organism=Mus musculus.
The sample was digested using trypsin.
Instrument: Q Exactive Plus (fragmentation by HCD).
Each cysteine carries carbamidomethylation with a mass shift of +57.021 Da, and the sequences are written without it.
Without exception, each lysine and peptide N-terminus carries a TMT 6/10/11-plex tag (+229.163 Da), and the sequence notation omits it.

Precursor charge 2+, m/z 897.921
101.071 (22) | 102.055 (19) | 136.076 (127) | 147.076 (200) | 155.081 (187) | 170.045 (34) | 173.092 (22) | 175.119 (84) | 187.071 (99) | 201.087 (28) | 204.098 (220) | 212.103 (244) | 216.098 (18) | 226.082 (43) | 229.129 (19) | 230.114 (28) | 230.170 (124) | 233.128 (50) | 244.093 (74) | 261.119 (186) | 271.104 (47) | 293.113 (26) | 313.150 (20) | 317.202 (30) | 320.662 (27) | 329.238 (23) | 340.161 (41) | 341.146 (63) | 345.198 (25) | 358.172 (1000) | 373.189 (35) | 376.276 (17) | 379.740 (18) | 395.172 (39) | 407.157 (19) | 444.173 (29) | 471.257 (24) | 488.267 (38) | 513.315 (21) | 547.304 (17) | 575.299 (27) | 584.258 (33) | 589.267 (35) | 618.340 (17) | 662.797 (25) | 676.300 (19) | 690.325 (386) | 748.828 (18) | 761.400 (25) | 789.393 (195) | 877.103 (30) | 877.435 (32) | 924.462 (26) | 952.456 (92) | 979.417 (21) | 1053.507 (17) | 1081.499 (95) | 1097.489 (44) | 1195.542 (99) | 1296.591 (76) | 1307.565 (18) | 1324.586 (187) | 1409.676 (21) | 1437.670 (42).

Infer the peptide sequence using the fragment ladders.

The neutral mass calculated from the precursor m/z 897.921 and charge 2+ is 1793.827 Da.

The y series goes from the C-terminus, and its starting value is water plus a proton (19.018):
y1 147.076: +128.058 = Q
y2 204.098: +57.022 = G
y3 261.119: +57.021 = G
y4 358.172: +97.053 = P
y5 471.257: +113.085 = L/I
y 1307.565: +836.308 = residues left unassigned
How far from the last y ion to MH+? 487.27 = residues left unassigned

In the b series, reading runs from the N-terminus and begins at a proton (1.007):
b1 317.202: +316.195 = S with the terminal +229.16
b3 488.267: +171.065 = a gap (could be G + N, in either order)
b4 575.299: +87.032 = S
b5 690.325: +115.026 = D
b6 789.393: +99.068 = V
b7 952.456: +163.063 = Y
b8 1081.499: +129.043 = E
b9 1195.542: +114.043 = N
b10 1324.586: +129.044 = E
b11 1437.670: +113.084 = L/I

Partial sequence: S[171.065]SDVYENELPGGQ. Read L as L or I.

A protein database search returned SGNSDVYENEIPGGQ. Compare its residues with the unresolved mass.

171.065 Da is GN, whose residues add up to 171.064.
Whole peptide: calculated 1793.827 Da, measured 1793.827.

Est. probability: 99%
Peak assignments: 101.071: immonium Q, 102.055: immonium E, 136.076: immonium Y, 147.076: y1, 155.081: internal PG, 187.071: y2-NH3, 204.098: y2, 212.103: internal PGG, 230.170: tag ion, 244.093: y3-NH3, 261.119: y3, 293.113: internal YE, 317.202: b1, 340.161: y4-H2O, 341.146: y4-NH3, 358.172: y4, 407.157: internal YEN, 471.257: y5, 488.267: b3, 547.304: a4, 575.299: b4, 690.325: b5, 761.400: a6, 789.393: b6, 924.462: a7, 952.456: b7, 1053.507: a8, 1081.499: b8, 1195.542: b9, 1296.591: a10, 1307.565: y12, 1324.586: b10, 1409.676: a11, 1437.670: b11